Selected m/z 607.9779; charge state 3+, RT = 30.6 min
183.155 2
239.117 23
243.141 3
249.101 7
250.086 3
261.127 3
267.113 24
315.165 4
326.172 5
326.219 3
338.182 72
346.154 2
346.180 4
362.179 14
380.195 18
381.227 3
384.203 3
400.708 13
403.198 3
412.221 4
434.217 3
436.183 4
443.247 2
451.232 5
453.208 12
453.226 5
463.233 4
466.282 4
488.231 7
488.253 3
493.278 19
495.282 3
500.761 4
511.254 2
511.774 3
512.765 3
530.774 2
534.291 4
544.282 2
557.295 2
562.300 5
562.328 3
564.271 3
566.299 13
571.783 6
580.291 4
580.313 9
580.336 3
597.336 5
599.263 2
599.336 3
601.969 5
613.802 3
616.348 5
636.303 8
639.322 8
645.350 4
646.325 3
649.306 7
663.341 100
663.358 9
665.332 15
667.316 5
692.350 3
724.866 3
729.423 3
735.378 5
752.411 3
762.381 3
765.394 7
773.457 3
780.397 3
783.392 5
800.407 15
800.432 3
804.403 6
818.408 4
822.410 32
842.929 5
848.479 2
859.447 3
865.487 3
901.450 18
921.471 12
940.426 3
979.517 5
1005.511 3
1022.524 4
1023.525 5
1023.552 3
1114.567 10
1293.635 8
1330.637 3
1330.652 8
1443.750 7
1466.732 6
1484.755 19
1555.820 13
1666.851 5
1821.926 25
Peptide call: unassigned

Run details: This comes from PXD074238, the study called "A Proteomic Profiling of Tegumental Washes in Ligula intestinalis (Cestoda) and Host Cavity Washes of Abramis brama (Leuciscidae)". The sample: extract: PBS wash with protease inhibitors. The digesting enzyme was trypsin. Acquired on timsTOF Pro.